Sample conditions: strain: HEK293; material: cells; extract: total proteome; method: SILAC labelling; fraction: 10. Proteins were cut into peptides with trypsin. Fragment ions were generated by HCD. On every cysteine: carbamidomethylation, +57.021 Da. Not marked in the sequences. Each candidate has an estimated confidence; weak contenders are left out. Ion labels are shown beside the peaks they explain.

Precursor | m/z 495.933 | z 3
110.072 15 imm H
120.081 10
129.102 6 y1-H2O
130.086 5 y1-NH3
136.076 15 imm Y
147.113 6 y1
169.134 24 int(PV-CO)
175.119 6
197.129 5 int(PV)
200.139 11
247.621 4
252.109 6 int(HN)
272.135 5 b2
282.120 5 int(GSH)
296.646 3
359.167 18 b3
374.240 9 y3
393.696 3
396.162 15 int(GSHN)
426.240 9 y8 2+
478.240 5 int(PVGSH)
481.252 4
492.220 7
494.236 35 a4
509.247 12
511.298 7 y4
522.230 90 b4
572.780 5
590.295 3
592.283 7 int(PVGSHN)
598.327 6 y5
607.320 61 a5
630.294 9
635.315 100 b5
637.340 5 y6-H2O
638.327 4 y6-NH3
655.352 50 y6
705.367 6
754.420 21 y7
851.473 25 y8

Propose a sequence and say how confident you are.
RDSYLPVGSHNLK
Confidence in the match: confident, 99%